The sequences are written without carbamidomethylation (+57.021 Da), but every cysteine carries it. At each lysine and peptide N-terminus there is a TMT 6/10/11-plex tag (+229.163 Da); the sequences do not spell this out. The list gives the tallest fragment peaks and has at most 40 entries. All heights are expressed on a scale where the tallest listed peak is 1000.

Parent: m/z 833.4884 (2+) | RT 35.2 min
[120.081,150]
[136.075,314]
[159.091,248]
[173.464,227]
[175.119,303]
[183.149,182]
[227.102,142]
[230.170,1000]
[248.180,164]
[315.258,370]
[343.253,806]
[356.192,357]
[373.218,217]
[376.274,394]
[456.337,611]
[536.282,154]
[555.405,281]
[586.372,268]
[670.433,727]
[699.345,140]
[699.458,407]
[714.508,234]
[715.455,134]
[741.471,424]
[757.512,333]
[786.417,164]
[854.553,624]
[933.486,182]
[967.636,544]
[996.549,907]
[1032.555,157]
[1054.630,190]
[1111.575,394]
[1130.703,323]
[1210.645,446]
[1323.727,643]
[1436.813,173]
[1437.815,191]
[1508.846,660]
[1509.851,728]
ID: LLVDALLYYPTR (99%)
Modifications: only the fixed ones | Chemical formula: C77[13C]4H129N16[15N]O20 | Calculated mass: 1664.9704 Da | Mass error: -4.9 ppm | Explained intensity: 64% | Bonds covered: 10 of 11 | Source protein: Putative mRNA transport regulator (Mtr10) protein (CTHT_0038270, G0S8J1) | Residues: 758-769 | Organism: Chaetomium thermophilum | Measured neutral mass: 1664.962 Da | Residues whose order the peaks leave open: P10-T11
Labelled peaks:
[120.081,150] = n/a
[136.075,314] = Imm-Y
[159.091,248] = n/a
[173.464,227] = n/a
[175.119,303] = y1
[183.149,182] = n/a
[227.102,142] = n/a
[230.170,1000] = cleaved tag
[248.180,164] = n/a
[315.258,370] = a1
[343.253,806] = b1
[356.192,357] = y3-17
[373.218,217] = y3
[376.274,394] = n/a
[456.337,611] = b2
[536.282,154] = y4
[555.405,281] = b3
[586.372,268] = n/a
[670.433,727] = b4
[699.345,140] = y5
[699.458,407] = n/a
[714.508,234] = n/a
[715.455,134] = n/a
[741.471,424] = b5
[757.512,333] = n/a
[786.417,164] = n/a
[854.553,624] = b6
[933.486,182] = n/a
[967.636,544] = b7
[996.549,907] = y8
[1032.555,157] = n/a
[1054.630,190] = n/a
[1111.575,394] = y9
[1130.703,323] = b8
[1210.645,446] = y10
[1323.727,643] = y11
[1436.813,173] = n/a
[1437.815,191] = n/a
[1508.846,660] = n/a
[1509.851,728] = n/a

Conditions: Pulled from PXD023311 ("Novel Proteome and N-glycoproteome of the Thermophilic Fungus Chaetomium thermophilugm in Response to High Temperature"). This sample is of Thermochaetoides thermophila origin. For digestion, trypsin was used. The spectra come from Q Exactive Plus, and fragmentation was by HCD.